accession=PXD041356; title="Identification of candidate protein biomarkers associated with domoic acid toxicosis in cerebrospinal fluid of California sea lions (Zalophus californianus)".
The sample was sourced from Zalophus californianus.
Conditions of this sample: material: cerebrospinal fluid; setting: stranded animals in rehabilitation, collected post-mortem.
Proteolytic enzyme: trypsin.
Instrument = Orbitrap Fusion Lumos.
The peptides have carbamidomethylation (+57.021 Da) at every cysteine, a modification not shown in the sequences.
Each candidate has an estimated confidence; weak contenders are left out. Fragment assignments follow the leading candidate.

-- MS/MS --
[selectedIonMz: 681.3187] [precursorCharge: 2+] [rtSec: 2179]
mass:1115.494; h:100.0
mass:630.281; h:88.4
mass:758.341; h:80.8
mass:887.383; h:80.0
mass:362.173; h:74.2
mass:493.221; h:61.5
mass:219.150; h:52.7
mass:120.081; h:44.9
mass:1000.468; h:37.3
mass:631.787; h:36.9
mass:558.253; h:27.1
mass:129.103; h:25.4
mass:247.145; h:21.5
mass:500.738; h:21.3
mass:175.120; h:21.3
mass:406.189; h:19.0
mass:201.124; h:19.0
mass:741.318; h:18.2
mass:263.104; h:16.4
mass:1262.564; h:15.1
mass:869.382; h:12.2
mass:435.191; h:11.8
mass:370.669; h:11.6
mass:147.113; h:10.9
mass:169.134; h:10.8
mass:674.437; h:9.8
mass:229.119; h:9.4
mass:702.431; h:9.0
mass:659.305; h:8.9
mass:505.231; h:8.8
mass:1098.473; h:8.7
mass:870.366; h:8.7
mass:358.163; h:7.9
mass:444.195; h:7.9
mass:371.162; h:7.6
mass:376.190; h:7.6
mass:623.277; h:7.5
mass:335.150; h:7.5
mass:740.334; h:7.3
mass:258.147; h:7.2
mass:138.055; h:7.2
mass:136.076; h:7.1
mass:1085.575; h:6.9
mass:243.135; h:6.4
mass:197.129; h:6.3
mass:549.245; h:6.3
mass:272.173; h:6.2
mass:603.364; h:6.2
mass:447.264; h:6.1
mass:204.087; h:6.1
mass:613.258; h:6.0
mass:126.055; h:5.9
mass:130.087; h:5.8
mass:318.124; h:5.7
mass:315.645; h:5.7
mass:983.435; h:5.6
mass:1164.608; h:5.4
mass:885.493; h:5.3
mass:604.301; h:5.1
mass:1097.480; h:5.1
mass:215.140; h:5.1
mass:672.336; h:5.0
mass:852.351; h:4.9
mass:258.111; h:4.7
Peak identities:
* 175.120 = y1 +R
* 335.150 = y2 +C
* 406.189 = y3 +A
* 493.221 = y4 +S
* 630.281 = y5 +H
* 315.645 = y5(2+)
* 758.341 = y6 +Q
* 887.383 = y7 +E
* 444.195 = y7(2+)
* 1000.468 = y8 +L
* 500.738 = y8(2+)
* 1115.494 = y9 +D
* 558.253 = y9(2+)
* 1262.564 = y10 +F
* 631.787 = y10(2+)
* 247.145 = b2 +VF
* 362.173 = b3 +D
* 604.301 = b5 +LE
* 318.124 = y2-NH3
* 613.258 = y5-NH3
* 740.334 = y6-H2O
* 741.318 = y6-NH3
* 370.669 = y6-H2O(2+)
* 371.162 = y6-NH3(2+)
* 435.191 = y7-H2O(2+)
* 983.435 = y8-NH3
* 1097.480 = y9-H2O
* 1098.473 = y9-NH3
* 549.245 = y9-H2O(2+)
* 623.277 = y10-NH3(2+)
* 219.150 = a2
* 201.124 = int. DL-CO
* 215.140 = int. LE-CO
* 229.119 = int. DL
* 243.135 = int. LE
* 258.111 = int. EQ
* 263.104 = int. FD
* 358.163 = int. DLE
* 376.190 = int. FDL
* 505.231 = int. FDLE
* 120.081 = F immonium
Candidate sequences:
1. VFDLEQHSACR (99%)
Mods: only the fixed ones
Calculated mass: 1360.6194 Da
Mass error: +2.5 ppm
Bond coverage: 10 of 10
Protein: Procollagen C-endopeptidase enhancer 1 (PCOLCE, A0A6J2EF69)
Observed mass: 1360.623 Da
Stretches of unproven order: none